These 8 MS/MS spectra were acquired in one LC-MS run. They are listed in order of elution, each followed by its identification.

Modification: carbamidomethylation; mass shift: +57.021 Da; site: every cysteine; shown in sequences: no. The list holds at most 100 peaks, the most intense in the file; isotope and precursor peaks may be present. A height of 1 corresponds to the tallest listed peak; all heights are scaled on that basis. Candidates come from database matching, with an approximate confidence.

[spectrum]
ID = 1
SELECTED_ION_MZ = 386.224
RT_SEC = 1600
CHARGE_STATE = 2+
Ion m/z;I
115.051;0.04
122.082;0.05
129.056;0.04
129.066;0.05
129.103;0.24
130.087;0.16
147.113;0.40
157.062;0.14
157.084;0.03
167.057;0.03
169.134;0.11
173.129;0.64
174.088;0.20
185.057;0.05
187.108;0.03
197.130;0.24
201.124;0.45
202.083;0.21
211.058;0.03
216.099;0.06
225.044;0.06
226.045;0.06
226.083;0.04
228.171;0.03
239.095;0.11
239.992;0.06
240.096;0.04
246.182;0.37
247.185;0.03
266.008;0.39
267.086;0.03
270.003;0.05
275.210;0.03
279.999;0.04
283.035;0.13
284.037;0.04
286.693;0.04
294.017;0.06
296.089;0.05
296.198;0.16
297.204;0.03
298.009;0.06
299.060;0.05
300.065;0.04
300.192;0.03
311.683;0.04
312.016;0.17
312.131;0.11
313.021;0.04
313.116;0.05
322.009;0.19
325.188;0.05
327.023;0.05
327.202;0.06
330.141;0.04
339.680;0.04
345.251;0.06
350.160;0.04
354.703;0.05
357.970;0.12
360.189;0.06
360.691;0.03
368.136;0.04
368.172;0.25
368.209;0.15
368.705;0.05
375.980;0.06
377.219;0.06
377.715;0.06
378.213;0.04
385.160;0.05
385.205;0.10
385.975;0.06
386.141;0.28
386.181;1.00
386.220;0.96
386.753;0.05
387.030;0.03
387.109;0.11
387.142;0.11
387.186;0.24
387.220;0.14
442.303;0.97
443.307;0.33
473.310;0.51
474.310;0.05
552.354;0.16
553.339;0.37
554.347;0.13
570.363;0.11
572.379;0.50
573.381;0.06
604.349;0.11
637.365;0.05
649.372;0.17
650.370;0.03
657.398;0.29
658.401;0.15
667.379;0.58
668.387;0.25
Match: NSQPVVK (prob. 99%)
Chemical formula: C33H58N10O11
Backbone bonds with an ion: 6 of 6
Taxon: Homo sapiens
Order taken from the database: none
Matched peaks:
- y1, 147.11
- y2, 246.18
- y3, 345.25
- y4, 442.30
- y5, 570.36
- y6, 657.40
- b2, 202.08
- b3, 330.14
- y1-18, 129.10
- y1-17, 130.09
- y2-18, 228.17
- y5-17, 553.34
- b2-17, 185.06
- b3-18, 312.13
- b3-17, 313.12
- a2, 174.09
- p-18^2, 377.22
- internal-PVV, 296.20
- internal-QPV, 325.19
- y2+i, 247.19
- internal-PVV+i, 297.20
- y4+i, 443.31
- y5-17+i, 554.35
- y6+i, 658.40

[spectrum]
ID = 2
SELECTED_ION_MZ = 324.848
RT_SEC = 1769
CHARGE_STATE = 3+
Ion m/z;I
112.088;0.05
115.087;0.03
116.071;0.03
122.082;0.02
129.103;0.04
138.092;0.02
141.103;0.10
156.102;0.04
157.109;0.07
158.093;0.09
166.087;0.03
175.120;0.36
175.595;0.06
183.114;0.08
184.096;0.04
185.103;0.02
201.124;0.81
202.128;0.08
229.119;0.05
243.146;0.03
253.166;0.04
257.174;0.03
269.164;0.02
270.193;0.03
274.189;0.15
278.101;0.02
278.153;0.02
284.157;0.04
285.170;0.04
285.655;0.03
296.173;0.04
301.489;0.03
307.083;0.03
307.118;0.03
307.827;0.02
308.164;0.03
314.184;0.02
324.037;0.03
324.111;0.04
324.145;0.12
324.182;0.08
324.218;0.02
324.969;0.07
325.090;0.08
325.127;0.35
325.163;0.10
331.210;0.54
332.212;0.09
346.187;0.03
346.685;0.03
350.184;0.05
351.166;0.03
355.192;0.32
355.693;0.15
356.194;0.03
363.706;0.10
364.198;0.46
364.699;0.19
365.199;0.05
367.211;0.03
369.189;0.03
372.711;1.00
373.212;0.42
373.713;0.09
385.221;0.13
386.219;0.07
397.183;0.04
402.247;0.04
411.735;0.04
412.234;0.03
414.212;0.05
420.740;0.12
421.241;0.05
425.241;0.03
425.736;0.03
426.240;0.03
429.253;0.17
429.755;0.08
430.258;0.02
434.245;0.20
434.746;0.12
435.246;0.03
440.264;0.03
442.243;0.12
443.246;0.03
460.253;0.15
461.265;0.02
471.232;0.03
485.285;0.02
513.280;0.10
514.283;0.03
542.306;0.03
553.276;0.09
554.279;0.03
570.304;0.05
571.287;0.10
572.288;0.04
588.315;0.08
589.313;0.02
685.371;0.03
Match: DLRQEGVR (prob. 99%)
Chemical formula: C39H69N15O14
Backbone bonds with an ion: 7 of 7
Taxon: Homo sapiens
Order taken from the database: none
Matched peaks:
- y1, 175.12
- y2, 274.19
- y3, 331.21
- y4, 460.25
- y5, 588.32
- y6^2, 372.71
- y7^2, 429.25
- b2, 229.12
- b3, 385.22
- b4, 513.28
- y1-18, 157.11
- y1-17, 158.09
- y3-17, 314.18
- y4-18, 442.24
- y5-18, 570.30
- y5-17, 571.29
- y5-18^2, 285.66
- y6-18^2, 363.71
- y6-17^2, 364.20
- y7-17^2, 420.74
- b3-18, 367.21
- a2, 201.12
- a4, 485.29
- internal-RQ-28, 257.17
- internal-LR, 270.19
- internal-RQ, 285.17
- internal-RQE, 414.21
- internal-RQEG, 471.23
- imm. R-17, 112.09
- a2+i, 202.13
- y3+i, 332.21
- y6-17^2+i, 364.70
- y6-17^2+2i, 365.20
- y6^2+i, 373.21
- y6^2+2i, 373.71
- y7-17^2+i, 421.24
- y7^2+i, 429.76
- y7^2+2i, 430.26
- y4-18+i, 443.25
- b4+i, 514.28
- y5-17+i, 572.29
- y5+i, 589.31

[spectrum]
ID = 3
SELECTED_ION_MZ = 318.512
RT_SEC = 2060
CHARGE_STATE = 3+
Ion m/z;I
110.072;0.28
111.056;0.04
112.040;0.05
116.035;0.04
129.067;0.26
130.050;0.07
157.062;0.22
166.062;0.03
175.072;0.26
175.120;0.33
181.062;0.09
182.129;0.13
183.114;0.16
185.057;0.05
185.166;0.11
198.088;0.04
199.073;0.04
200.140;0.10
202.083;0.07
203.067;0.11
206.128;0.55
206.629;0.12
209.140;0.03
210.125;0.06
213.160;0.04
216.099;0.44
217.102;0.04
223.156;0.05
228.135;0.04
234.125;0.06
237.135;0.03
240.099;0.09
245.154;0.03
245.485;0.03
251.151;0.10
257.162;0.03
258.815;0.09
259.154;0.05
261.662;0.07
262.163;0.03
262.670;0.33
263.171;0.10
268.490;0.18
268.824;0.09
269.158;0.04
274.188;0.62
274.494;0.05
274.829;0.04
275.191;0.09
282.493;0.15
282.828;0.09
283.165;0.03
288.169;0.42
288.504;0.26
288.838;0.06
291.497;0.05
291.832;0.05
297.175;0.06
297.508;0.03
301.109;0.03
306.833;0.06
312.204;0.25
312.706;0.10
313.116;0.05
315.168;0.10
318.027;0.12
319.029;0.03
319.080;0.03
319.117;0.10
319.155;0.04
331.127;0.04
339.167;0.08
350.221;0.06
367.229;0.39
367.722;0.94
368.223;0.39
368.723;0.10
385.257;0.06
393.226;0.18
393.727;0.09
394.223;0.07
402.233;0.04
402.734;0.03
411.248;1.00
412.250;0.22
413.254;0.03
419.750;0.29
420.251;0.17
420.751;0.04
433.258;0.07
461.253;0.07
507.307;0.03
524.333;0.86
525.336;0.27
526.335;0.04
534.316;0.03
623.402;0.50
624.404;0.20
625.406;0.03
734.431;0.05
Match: N[Deamidated]SQVLHVR (prob. 99%)
Chemical formula: C40H68N14O13
Backbone bonds with an ion: 7 of 7
Taxon: Homo sapiens
Order taken from the database: none
Matched peaks:
- y1, 175.12
- y2, 274.19
- y3, 411.25
- y3^2, 206.13
- y4, 524.33
- y4^2, 262.67
- y5, 623.40
- y5^2, 312.20
- y7^2, 419.75
- b2, 203.07
- b3, 331.13
- y2-17, 257.16
- y3-17, 394.22
- y4-17, 507.31
- y6-17, 734.43
- y6-17^2, 367.72
- b2-18, 185.06
- b3-18, 313.12
- a2, 175.07
- internal-VL-28, 185.17
- internal-SQ-18, 198.09
- internal-QV-28, 200.14
- internal-HV-28, 209.14
- internal-VL, 213.16
- internal-SQ, 216.10
- internal-LH-28, 223.16
- internal-QV, 228.14
- internal-HV, 237.14
- internal-LH, 251.15
- internal-SQV, 315.17
- internal-VLH, 350.22
- imm. H, 110.07
- y3^2+i, 206.63
- internal-SQ+i, 217.10
- y4^2+i, 263.17
- y2+i, 275.19
- y5^2+i, 312.71
- y6-17^2+i, 368.22
- y6-17^2+2i, 368.72
- y3+i, 412.25
- y3+2i, 413.25
- y7^2+i, 420.25
- y7^2+2i, 420.75
- y4+i, 525.34
- y4+2i, 526.34
- y5+i, 624.40
- y5+2i, 625.41

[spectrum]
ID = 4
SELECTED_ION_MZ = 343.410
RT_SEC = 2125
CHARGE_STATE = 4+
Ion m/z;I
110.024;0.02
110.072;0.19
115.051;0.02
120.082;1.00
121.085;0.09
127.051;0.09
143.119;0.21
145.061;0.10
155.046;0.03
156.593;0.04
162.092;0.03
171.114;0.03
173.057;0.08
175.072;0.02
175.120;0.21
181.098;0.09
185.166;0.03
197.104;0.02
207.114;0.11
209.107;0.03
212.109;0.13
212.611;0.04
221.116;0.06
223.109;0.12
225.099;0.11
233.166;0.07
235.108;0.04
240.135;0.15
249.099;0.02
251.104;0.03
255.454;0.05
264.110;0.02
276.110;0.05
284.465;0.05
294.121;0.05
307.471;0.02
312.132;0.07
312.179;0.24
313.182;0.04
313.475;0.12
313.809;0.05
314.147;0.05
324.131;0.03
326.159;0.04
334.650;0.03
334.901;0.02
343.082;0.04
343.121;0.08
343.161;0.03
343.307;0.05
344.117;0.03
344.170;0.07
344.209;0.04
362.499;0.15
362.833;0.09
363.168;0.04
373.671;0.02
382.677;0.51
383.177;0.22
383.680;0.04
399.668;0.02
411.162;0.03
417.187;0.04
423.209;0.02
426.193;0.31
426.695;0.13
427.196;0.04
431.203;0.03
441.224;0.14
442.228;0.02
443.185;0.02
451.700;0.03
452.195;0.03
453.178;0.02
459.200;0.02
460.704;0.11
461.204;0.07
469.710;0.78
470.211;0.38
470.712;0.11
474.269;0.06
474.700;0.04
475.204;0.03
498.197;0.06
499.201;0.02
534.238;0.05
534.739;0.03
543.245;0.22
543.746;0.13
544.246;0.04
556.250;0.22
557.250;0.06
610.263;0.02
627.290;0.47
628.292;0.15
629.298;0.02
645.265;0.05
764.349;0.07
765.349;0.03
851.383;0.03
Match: N[Deamidated]GLFSSHADEHR (prob. 99%)
Chemical formula: C57H83N19O21
Backbone bonds with an ion: 10 of 11
Taxon: Homo sapiens
Order taken from the database: N1-G2
Matched peaks:
- y1, 175.12
- y2, 312.18
- y2^2, 156.59
- y3, 441.22
- y3^2, 221.12
- y4, 556.25
- y5, 627.29
- y5^2, 314.15
- y6, 764.35
- y6^2, 382.68
- y6^3, 255.45
- y7, 851.38
- y7^2, 426.19
- y7^3, 284.47
- y8^2, 469.71
- y8^3, 313.48
- y9^2, 543.25
- y9^3, 362.50
- b2, 173.06
- y3-18, 423.21
- y3-18^2, 212.11
- y5-17, 610.26
- y6-18^2, 373.67
- y7-18^2, 417.19
- y8-18^2, 460.70
- y9-18^2, 534.24
- b2-18, 155.05
- a2, 145.06
- internal-GL-28, 143.12
- internal-GL, 171.11
- internal-SS, 175.07
- internal-SH-28, 197.10
- internal-FS-28, 207.11
- internal-SH, 225.10
- internal-FS, 235.11
- internal-SSH-18, 294.12
- internal-SSH, 312.13
- internal-HAD, 324.13
- internal-SHAD, 411.16
- internal-HADE, 453.18
- internal-FSSH, 459.20
- imm. H, 110.07
- imm. F, 120.08
- imm. F+i, 121.09
- y3-18^2+i, 212.61
- y2+i, 313.18
- y8^3+i, 313.81
- y9^3+i, 362.83
- y9^3+2i, 363.17
- y6^2+i, 383.18
- y6^2+2i, 383.68
- y7^2+i, 426.70
- y7^2+2i, 427.20
- y3+i, 442.23
- y8-18^2+i, 461.20
- y8^2+i, 470.21
- y8^2+2i, 470.71
- y9-18^2+i, 534.74
- y9^2+i, 543.75
- y9^2+2i, 544.25
- y4+i, 557.25
- y5+i, 628.29
- y5+2i, 629.30
- y6+i, 765.35

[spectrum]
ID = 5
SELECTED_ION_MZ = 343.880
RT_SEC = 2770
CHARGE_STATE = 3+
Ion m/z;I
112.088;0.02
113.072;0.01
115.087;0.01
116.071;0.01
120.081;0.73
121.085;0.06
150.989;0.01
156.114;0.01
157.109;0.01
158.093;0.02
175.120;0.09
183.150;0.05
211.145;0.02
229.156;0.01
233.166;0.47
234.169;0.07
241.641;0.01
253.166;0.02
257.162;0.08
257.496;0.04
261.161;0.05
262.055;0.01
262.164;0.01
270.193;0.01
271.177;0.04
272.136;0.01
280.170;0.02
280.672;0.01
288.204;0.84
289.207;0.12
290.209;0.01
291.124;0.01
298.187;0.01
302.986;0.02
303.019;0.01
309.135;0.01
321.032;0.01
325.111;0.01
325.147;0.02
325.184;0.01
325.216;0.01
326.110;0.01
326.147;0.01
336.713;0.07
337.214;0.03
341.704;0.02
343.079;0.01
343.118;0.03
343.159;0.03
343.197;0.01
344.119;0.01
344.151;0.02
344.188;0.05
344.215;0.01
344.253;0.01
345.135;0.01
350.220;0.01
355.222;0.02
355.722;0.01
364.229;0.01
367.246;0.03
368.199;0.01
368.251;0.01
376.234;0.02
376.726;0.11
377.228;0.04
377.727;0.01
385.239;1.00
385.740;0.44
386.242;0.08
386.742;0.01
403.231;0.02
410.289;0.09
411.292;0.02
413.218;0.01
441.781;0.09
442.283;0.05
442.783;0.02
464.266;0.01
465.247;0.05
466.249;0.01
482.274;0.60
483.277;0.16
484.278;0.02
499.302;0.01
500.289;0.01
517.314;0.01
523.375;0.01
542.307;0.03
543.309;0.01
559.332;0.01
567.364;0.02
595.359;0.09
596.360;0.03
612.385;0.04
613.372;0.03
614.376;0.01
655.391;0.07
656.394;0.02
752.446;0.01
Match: FLPLRDLR (prob. 99%)
Chemical formula: C48H80N14O11
Backbone bonds with an ion: 7 of 7
Taxon: Homo sapiens
Order taken from the database: none
Matched peaks:
- y1, 175.12
- y2, 288.20
- y3, 403.23
- y4, 559.33
- y4^2, 280.17
- y5^2, 336.71
- y6^2, 385.24
- y6^3, 257.16
- y7^2, 441.78
- b2, 261.16
- y1-18, 157.11
- y1-17, 158.09
- y2-18, 270.19
- y2-17, 271.18
- y4-17, 542.31
- y5-17, 655.39
- y6-17, 752.45
- y6-18^2, 376.23
- y6-17^2, 376.73
- a2, 233.17
- internal-LP-28, 183.15
- internal-LP, 211.15
- internal-RD, 272.14
- internal-PLR, 367.25
- internal-PLRD, 482.27
- internal-PLRDL, 595.36
- imm. R-17, 112.09
- imm. F, 120.08
- imm. F+i, 121.09
- a2+i, 234.17
- y6^3+i, 257.50
- b2+i, 262.16
- y4^2+i, 280.67
- y2+i, 289.21
- y2+2i, 290.21
- y5^2+i, 337.21
- internal-PLR+i, 368.25
- y6-17^2+i, 377.23
- y6-17^2+2i, 377.73
- y6^2+i, 385.74
- y6^2+2i, 386.24
- y6^2+3i, 386.74
- y7^2+i, 442.28
- y7^2+2i, 442.78
- internal-PLRD+i, 483.28
- internal-PLRD+2i, 484.28
- y4-17+i, 543.31
- internal-PLRDL+i, 596.36
- y5-17+i, 656.39

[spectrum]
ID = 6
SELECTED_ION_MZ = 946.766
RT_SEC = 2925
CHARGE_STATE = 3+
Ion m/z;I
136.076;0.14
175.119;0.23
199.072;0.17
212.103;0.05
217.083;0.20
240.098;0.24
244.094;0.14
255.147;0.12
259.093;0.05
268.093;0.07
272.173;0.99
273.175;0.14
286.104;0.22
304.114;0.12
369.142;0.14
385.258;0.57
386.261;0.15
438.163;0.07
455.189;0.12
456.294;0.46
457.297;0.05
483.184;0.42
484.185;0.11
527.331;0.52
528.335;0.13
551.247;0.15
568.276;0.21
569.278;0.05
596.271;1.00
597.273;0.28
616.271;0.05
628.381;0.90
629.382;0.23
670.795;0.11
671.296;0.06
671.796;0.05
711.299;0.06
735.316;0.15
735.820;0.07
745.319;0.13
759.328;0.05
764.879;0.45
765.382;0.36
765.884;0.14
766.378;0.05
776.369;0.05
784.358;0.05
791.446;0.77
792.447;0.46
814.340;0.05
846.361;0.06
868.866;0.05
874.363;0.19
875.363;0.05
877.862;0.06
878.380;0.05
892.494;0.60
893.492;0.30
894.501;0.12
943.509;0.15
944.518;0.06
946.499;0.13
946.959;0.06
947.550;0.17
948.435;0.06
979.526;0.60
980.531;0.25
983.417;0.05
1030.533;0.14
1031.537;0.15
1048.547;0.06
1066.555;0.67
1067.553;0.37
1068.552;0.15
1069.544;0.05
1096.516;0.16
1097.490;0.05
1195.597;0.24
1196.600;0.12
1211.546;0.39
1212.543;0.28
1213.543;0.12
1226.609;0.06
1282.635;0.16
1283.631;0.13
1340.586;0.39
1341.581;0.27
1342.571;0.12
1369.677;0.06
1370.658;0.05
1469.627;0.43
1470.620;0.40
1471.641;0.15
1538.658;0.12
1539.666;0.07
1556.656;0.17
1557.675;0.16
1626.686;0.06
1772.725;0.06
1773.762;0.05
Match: [Gln->pyro-Glu]-QQENIYSHLDEESSESSTYTAALPR (prob. 99%)
Chemical formula: C120H180N32O48
Backbone bonds with an ion: 23 of 24
Taxon: Homo sapiens
Order taken from the database: Q1-Q2
Matched peaks:
- y1, 175.12
- y2, 272.17
- y3, 385.26
- y4, 456.29
- y5, 527.33
- y6, 628.38
- y7, 791.45
- y8, 892.49
- y9, 979.53
- y10, 1066.56
- y11, 1195.60
- y12, 1282.64
- y13, 1369.68
- b2, 240.10
- b3, 369.14
- b4, 483.18
- b5, 596.27
- b6, 759.33
- b7, 846.36
- b8, 983.42
- b9, 1096.52
- b10, 1211.55
- b11, 1340.59
- b11^2, 670.80
- b12, 1469.63
- b12^2, 735.32
- b13, 1556.66
- b15, 1772.73
- y2-17, 255.15
- y10-18, 1048.55
- b13-18, 1538.66
- b15-18^2, 877.86
- a2, 212.10
- a4, 455.19
- a5, 568.28
- internal-ES-18, 199.07
- internal-ES, 217.08
- internal-EN, 244.09
- internal-EE, 259.09
- internal-ESS-18, 286.10
- internal-ESS, 304.11
- imm. Y, 136.08
- y2+i, 273.18
- y3+i, 386.26
- y4+i, 457.30
- b4+i, 484.19
- y5+i, 528.34
- a5+i, 569.28
- b5+i, 597.27
- y6+i, 629.38
- b11^2+i, 671.30
- b11^2+2i, 671.80
- b12^2+i, 735.82
- y7+i, 792.45
- y8+i, 893.49
- y8+2i, 894.50
- y9+i, 980.53
- y10+i, 1067.55
- y10+2i, 1068.55
- y11+i, 1196.60
- b10+i, 1212.54
- b10+2i, 1213.54
- y12+i, 1283.63
- b11+i, 1341.58
- b12+i, 1470.62
- b13-18+i, 1539.67

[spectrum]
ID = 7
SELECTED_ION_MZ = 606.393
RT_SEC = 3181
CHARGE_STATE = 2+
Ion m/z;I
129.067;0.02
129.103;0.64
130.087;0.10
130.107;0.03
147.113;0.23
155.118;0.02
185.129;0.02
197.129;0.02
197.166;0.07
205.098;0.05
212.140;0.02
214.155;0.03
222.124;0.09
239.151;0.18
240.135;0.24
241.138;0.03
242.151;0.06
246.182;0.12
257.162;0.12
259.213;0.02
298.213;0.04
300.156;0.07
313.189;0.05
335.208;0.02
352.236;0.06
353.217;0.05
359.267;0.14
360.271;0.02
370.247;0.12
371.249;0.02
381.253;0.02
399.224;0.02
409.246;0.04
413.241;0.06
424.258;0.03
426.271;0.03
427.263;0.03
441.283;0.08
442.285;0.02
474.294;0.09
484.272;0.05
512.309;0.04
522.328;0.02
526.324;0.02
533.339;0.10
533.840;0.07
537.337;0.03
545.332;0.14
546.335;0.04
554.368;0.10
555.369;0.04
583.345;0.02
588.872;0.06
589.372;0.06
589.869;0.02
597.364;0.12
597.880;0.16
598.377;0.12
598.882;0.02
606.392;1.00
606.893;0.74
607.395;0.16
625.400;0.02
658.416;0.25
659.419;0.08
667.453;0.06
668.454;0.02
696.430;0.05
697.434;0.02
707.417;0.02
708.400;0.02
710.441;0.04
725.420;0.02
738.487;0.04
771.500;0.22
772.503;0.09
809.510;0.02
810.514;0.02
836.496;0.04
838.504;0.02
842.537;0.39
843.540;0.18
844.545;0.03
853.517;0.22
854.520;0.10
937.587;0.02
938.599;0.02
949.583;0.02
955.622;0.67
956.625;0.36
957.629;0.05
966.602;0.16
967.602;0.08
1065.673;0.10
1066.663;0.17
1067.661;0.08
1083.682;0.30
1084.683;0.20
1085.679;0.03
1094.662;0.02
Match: KQLAILADLVK (prob. 99%)
Chemical formula: C56H102N14O15
Backbone bonds with an ion: 10 of 10
Taxon: Homo sapiens
Order taken from the database: none
Matched peaks:
- y1, 147.11
- y2, 246.18
- y3, 359.27
- y4, 474.29
- y5, 545.33
- y6, 658.42
- y7, 771.50
- y8, 842.54
- y9, 955.62
- y10, 1083.68
- b2, 257.16
- b3, 370.25
- b4, 441.28
- b5, 554.37
- b6, 667.45
- b7, 738.49
- b8, 853.52
- b8^2, 427.26
- b9, 966.60
- b10, 1065.67
- b10^2, 533.34
- y1-18, 129.10
- y1-17, 130.09
- y10-17, 1066.66
- b2-18, 239.15
- b2-17, 240.14
- b3-18, 352.24
- b3-17, 353.22
- b4-17, 424.26
- b5-17, 537.34
- b8-17, 836.50
- b9-17, 949.58
- p-17^2, 597.88
- p^2, 606.39
- internal-LA, 185.13
- internal-QL-28, 214.16
- internal-QL, 242.15
- internal-LAI, 298.21
- internal-LAD, 300.16
- internal-QLA, 313.19
- internal-ADLV, 399.22
- internal-ILAD, 413.24
- internal-QLAI, 426.27
- y1-18+i, 130.11
- b2-17+i, 241.14
- y3+i, 360.27
- b3+i, 371.25
- b4+i, 442.29
- b10^2+i, 533.84
- y5+i, 546.34
- b5+i, 555.37
- p-17^2+i, 598.38
- p-17^2+2i, 598.88
- p^2+i, 606.89
- p^2+2i, 607.40
- y6+i, 659.42
- b6+i, 668.45
- y7+i, 772.50
- y8+i, 843.54
- y8+2i, 844.55
- b8+i, 854.52
- y9+i, 956.63
- y9+2i, 957.63
- b9+i, 967.60
- y10-17+i, 1067.66
- y10+i, 1084.68
- y10+2i, 1085.68

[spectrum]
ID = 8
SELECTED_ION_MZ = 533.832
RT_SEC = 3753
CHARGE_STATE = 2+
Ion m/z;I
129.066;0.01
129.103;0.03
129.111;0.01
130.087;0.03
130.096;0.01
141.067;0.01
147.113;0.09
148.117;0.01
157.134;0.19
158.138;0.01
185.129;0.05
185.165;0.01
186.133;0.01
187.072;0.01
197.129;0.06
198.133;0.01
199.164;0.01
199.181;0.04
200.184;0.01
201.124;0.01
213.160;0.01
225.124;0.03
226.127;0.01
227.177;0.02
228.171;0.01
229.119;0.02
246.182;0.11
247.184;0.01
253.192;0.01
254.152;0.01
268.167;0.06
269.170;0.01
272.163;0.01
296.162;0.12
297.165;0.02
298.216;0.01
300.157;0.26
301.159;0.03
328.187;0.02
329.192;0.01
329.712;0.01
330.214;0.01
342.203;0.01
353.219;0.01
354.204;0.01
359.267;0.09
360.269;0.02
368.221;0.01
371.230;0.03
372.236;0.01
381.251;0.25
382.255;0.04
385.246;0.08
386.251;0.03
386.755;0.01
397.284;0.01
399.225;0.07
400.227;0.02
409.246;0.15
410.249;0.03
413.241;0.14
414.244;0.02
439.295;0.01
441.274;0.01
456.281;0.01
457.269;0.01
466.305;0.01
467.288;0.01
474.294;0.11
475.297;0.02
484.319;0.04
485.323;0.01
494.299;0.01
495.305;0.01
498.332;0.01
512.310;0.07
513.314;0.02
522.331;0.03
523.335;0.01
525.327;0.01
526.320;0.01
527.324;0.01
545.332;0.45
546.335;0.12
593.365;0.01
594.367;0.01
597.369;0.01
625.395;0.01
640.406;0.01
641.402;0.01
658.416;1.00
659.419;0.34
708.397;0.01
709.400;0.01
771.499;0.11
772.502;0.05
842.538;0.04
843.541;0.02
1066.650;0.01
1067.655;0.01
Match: [Gln->pyro-Glu]-QLAILADLVK (prob. 99%)
Chemical formula: C50H87N11O14
Backbone bonds with an ion: 8 of 9
Taxon: Homo sapiens
Order taken from the database: Q1-L2
Matched peaks:
- y1, 147.11
- y2, 246.18
- y3, 359.27
- y4, 474.29
- y5, 545.33
- y6, 658.42
- y6^2, 329.71
- y7, 771.50
- y8, 842.54
- b2, 225.12
- b3, 296.16
- b4, 409.25
- b5, 522.33
- b6, 593.37
- b7, 708.40
- y1-18, 129.10
- y1-17, 130.09
- y2-18, 228.17
- y4-18, 456.28
- y4-17, 457.27
- y5-18, 527.32
- y6-18, 640.41
- a2, 197.13
- a3, 268.17
- a4, 381.25
- p, 1066.65
- internal-LA-28, 157.13
- internal-LA, 185.13
- internal-LV-28, 185.17
- internal-AD, 187.07
- internal-IL-28, 199.18
- internal-DL-28, 201.12
- internal-LV, 213.16
- internal-IL, 227.18
- internal-DL, 229.12
- internal-LAI, 298.22
- internal-LAD, 300.16
- internal-DLV, 328.19
- internal-ADLV, 399.23
- internal-ILAD, 413.24
- y1+i, 148.12
- internal-LA-28+i, 158.14
- internal-LA+i, 186.13
- a2+i, 198.13
- internal-IL-28+i, 200.18
- b2+i, 226.13
- y2+i, 247.18
- a3+i, 269.17
- b3+i, 297.17
- internal-LAD+i, 301.16
- internal-DLV+i, 329.19
- y6^2+i, 330.21
- y3+i, 360.27
- a4+i, 382.26
- internal-ADLV+i, 400.23
- b4+i, 410.25
- internal-ILAD+i, 414.24
- y4+i, 475.30
- b5+i, 523.34
- y5+i, 546.34
- b6+i, 594.37
- y6+i, 659.42
- b7+i, 709.40
- y7+i, 772.50
- y8+i, 843.54
- p+i, 1067.66

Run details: Organism: Homo sapiens. Proteolytic enzyme: trypsin. Fragmentation: HCD.